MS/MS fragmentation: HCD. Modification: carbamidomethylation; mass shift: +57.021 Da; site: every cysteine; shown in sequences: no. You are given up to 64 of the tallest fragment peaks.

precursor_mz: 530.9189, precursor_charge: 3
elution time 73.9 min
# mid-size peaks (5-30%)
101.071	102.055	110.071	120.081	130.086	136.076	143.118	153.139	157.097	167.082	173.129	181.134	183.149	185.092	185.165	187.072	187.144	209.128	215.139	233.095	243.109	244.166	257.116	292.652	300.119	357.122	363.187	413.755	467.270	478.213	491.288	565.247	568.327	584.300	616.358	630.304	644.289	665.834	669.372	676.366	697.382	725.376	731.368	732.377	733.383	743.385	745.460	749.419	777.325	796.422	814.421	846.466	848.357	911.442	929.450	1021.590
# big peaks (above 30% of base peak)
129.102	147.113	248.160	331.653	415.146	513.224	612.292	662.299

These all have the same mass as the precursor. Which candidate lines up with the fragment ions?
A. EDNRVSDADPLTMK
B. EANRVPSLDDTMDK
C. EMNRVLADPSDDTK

Answer: C

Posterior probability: 99%
Ion assignments:
* 147.113 = y1
* 248.160 = y2
* 363.187 = y3
* 478.213 = y4
* 565.247 = y5
* 662.299 = y6
* 331.653 = y6^2
* 777.325 = y7
* 848.357 = y8
* 665.834 = y12^2
* 630.304 = b5
* 743.385 = b6
* 814.421 = b7
* 929.450 = b8
* 129.102 = y1-H2O
* 130.086 = y1-NH3
* 644.289 = y6-H2O
* 357.122 = b3-H2O
* 513.224 = b4-H2O
* 257.116 = b4-H2O^2
* 612.292 = b5-H2O
* 725.376 = b6-H2O
* 911.442 = b8-H2O
* 102.055 = a1
* 233.095 = a2
* 157.097 = int PS-CO
* 167.082 = int PS-H2O
* 185.092 = int PS
* 187.072 = int AD
* 300.119 = int DPS
* 415.146 = int DPSD